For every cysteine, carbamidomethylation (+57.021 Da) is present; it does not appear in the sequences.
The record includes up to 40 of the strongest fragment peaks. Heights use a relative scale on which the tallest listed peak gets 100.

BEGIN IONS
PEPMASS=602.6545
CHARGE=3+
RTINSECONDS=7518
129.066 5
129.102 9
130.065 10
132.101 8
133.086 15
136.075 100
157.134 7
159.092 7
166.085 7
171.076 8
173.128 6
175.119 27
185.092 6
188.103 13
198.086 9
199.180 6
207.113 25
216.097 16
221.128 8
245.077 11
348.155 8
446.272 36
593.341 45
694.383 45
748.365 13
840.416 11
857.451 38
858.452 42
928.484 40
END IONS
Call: NTYTTALLAYTFSLAR [90%]
Elemental formula: C83H128N20O25; Calculated mass: 1804.9359 Da; Matched intensity: 75%; Bond coverage: 7 of 15; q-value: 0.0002; Observed mass: 1804.942 Da
Peak assignments:
mz,ion
136.075,Y immonium
175.119,y1
188.103,a2
198.086,b2-18
216.097,b2
446.272,y4
593.341,y5
694.383,y6
748.365,b7-17
840.416,y7-17
857.451,y7
858.452,y7 iso1
928.484,y8

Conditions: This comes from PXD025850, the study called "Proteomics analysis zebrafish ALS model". The material is from Danio rerio. Sample details: material: whole larvae; time: 6 days post fertilization. Digest: trypsin. Measurements were performed with Q Exactive as the instrument.